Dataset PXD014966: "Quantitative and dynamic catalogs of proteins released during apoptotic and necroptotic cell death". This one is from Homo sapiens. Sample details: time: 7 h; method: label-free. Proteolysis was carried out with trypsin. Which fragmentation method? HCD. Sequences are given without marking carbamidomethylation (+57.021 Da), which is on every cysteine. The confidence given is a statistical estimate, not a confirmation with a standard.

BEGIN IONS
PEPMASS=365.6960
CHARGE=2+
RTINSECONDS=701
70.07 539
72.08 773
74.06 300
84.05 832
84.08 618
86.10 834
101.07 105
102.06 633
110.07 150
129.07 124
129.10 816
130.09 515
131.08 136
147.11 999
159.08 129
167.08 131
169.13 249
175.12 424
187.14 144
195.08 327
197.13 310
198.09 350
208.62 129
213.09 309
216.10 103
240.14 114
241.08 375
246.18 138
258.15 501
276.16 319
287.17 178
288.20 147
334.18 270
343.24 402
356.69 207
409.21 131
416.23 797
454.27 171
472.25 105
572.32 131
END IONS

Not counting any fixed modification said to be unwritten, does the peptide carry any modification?
No modifications to list.

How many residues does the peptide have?
The peptide has 8 residues.

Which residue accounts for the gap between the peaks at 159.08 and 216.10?
For a gap of 57.02, the match is glycine (G), with residue mass 57.02.

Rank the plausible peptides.
ASGVPSGR
Confidence: 95%

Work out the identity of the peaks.
m/z 416.23: y4
m/z 72.08: imm(V)
m/z 70.07: imm(P)
m/z 175.12: y1
m/z 198.09: b3-H2O
m/z 356.69: precursor-H2O 2+
m/z 131.08: a2
m/z 572.32: y6
m/z 159.08: b2
m/z 208.62: y4 2+
m/z 216.10: b3

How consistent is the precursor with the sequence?
The deviation from the calculated m/z of 365.6958 is +0.7 ppm.

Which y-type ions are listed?
y1, y4 and y6.

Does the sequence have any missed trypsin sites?
No missed sites.